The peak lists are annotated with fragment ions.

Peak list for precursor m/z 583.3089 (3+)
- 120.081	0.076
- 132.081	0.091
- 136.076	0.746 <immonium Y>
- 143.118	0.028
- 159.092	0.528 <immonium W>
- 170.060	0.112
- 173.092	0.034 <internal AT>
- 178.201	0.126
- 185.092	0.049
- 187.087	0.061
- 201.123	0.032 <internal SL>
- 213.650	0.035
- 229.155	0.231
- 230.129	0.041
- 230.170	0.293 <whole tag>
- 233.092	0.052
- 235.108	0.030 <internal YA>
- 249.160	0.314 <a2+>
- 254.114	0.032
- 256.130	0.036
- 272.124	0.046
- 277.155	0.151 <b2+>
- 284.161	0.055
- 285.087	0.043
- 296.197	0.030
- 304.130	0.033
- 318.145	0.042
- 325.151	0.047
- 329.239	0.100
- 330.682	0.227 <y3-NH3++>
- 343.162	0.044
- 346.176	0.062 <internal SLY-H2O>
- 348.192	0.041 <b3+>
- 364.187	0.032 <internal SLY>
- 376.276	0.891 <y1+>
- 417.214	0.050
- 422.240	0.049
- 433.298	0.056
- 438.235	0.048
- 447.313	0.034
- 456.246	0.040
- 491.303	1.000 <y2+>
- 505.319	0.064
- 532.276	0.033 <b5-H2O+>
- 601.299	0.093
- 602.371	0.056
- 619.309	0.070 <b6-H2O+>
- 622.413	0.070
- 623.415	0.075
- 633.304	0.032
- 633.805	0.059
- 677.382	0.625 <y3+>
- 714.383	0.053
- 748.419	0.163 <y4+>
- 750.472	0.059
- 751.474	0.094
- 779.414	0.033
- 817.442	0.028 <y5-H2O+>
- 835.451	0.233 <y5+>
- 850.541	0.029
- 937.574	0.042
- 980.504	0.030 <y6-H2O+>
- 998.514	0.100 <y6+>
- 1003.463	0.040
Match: LYATTSLYSAWDK(tmt)
Confidence in the match: 99%
Competing matches: -
Mods: a TMT 6/10/11-plex tag on K13; Matched intensity: 69%; Bonds covered: 8 of 12; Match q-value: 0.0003; Protein: Methanethiol oxidase (Selenbp1, P17563); Protein's organism: Mus musculus; Precursor neutral mass: 1746.905 Da; Order not shown by the fragments: L1-Y2, T4-L7

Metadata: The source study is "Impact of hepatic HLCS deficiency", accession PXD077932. The sample was obtained from Mus musculus. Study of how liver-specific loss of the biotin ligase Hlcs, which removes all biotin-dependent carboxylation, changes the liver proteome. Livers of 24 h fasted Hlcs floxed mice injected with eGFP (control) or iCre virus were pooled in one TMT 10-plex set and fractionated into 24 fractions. Sample details: run type: fraction series; material: liver; genotype: Hlcs floxed; time: 24 h fasted; tmt mix: eGFP-injected control and iCre-injected Hlcs liver knockout; fraction: 5. enzyme=trypsin. The instrument was Orbitrap Fusion Lumos, and the fragmentation method was HCD.